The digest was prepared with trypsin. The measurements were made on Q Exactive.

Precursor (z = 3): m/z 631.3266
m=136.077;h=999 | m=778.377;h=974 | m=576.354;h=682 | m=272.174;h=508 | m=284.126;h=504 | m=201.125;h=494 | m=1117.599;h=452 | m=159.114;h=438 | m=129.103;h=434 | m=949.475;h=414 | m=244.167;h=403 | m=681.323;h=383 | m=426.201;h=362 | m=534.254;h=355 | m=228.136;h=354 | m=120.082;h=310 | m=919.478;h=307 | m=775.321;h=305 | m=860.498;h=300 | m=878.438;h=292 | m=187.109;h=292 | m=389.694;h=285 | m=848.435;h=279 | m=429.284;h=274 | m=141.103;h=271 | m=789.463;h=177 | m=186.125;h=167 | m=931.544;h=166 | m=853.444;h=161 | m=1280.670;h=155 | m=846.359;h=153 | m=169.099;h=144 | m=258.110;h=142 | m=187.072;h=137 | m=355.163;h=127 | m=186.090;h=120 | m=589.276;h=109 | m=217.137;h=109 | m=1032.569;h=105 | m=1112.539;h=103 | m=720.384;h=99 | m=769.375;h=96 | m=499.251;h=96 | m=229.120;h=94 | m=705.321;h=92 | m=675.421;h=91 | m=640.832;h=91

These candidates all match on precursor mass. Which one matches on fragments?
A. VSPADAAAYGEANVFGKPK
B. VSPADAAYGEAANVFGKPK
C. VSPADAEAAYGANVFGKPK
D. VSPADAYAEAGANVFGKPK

The answer is B. Matched fragment ions of the b and y series: 11 for A, 13 for B, 9 for C and 10 for D.

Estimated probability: 0.99
Marked peaks: {"244.17": "y2 +PK", "429.28": "y4 +GK", "576.35": "y5 +F", "675.42": "y6 +V", "789.46": "y7 +N", "860.50": "y8 +A", "931.54": "y9 +A", "1117.60": "y11 +GE", "1280.67": "y12 +Y", "640.83": "y12(2+)", "769.38": "y15(2+) +DAA", "853.44": "y17(2+) +PA", "187.11": "b2 +VS", "129.10": "y1-H2O", "169.10": "b2-H2O", "159.11": "a2", "258.11": "int ADA", "284.13": "int PAD", "355.16": "int PADA", "426.20": "int PADAA", "120.08": "imm(F)", "136.08": "imm(Y)"}